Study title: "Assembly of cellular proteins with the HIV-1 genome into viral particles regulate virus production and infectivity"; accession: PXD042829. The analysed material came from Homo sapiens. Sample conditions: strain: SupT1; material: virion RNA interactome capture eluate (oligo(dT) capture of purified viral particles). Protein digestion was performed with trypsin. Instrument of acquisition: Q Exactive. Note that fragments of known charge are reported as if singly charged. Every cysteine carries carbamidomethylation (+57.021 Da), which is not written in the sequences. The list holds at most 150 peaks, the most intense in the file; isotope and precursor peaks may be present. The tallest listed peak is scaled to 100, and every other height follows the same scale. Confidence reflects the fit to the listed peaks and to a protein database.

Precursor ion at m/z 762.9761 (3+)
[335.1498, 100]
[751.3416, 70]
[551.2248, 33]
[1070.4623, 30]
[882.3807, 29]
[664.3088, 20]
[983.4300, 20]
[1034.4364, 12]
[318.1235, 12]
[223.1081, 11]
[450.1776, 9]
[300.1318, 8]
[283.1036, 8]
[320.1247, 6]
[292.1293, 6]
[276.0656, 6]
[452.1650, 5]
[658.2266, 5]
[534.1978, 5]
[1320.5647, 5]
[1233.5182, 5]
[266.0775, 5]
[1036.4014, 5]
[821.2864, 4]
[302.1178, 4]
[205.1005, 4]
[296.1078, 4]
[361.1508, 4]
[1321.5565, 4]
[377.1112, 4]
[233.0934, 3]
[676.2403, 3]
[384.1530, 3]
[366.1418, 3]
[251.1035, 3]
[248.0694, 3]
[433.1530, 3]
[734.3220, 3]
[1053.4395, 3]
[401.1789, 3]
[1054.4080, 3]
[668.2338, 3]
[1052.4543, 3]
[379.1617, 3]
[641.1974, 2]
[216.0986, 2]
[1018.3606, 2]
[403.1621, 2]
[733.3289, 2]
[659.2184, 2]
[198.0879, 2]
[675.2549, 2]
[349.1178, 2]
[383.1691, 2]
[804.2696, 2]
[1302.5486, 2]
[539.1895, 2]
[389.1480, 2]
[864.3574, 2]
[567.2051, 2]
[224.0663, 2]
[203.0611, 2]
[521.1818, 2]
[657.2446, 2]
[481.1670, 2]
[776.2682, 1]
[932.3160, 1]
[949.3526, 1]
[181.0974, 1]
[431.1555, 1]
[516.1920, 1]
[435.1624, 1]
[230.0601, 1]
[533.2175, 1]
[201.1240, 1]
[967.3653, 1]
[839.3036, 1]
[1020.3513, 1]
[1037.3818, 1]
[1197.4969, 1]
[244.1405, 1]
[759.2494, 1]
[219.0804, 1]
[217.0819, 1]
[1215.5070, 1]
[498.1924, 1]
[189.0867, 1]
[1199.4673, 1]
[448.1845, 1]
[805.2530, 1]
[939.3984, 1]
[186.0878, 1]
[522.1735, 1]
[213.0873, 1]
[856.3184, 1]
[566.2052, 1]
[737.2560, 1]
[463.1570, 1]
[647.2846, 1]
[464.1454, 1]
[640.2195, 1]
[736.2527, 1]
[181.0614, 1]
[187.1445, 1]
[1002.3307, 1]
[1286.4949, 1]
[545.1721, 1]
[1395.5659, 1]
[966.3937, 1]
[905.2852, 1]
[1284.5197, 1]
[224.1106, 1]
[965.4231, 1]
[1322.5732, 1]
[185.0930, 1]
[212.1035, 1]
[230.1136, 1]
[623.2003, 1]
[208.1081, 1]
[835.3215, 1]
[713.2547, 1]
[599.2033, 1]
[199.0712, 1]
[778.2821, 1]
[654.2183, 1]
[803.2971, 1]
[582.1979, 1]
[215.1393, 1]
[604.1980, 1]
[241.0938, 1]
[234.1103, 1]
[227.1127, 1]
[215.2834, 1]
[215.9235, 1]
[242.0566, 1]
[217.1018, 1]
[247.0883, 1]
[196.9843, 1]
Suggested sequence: NGQTNCYQSYSTMSITDCR picked at isotope +1 (45%); NGQTN(deam)CYQSYSTMSITDCR (30%); NGQTNCYQ(deam)SYSTMSITDCR (10%); something else (15%)
Source protein: Ribonuclease pancreatic (RNASE1, P61823); Location: 93-111; Organism: Bos taurus; Precursor neutral mass: 2285.906 Da (M+1 peak)
Marked peaks (first sequence):
| m/z | ion |
|---|---|
| 335.15 | y(2) |
| 450.18 | y(3) |
| 551.22 | y(4) |
| 664.31 | y(5) |
| 751.34 | y(6) |
| 882.38 | y(7) |
| 983.43 | y(8) |
| 1070.46 | y(9) |
| 1233.52 | y(10) |
| 1320.56 | y(11) |
| 300.13 | b(3) |
| 401.18 | b(4) |
| 675.25 | b(6) |
| 318.12 | y(2)-NH3 |
| 433.15 | y(3)-NH3 |
| 217.08 | y(3)-NH3^2 |
| 533.22 | y(4)-H2O |
| 534.20 | y(4)-NH3 |
| 647.28 | y(5)-NH3 |
| 733.33 | y(6)-H2O |
| 734.32 | y(6)-NH3 |
| 965.42 | y(8)-H2O |
| 1052.45 | y(9)-H2O |
| 1053.44 | y(9)-NH3 |
| 1215.51 | y(10)-H2O |
| 1302.55 | y(11)-H2O |
| 283.10 | b(3)-NH3 |
| 383.17 | b(4)-H2O |
| 384.15 | b(4)-NH3 |
| 498.19 | b(5)-NH3 |
| 657.24 | b(6)-H2O |
| 658.23 | b(6)-NH3 |
| 821.29 | b(7)-NH3 |
| 949.35 | b(8)-NH3 |
| 186.09 | GQ internal |
| 187.14 | IT-CO internal |
| 189.09 | ST internal |
| 198.09 | TN-H2O internal |
| 201.12 | SI internal |
| 212.10 | QT-H2O internal |
| 215.14 | IT internal |
| 216.10 | TN internal |
| 219.08 | MS internal |
| 223.11 | SY-CO internal |
| 230.11 | QT internal |
| 233.09 | SY-H2O internal |
| 248.07 | DC-CO internal |
| 251.10 | SY internal |
| 276.07 | DC internal |
| 292.13 | YQ internal |
| 361.15 | YQS-H2O internal |
| 377.11 | TDC internal |
| 379.16 | YQS internal |
| 539.19 | TNCY internal |
| 566.21 | NCYQ internal |
| 217.10 | TN internal+i |
| 224.11 | SY-CO internal+i |
| 567.21 | NCYQ internal+i |
| 1321.56 | y(11)+i |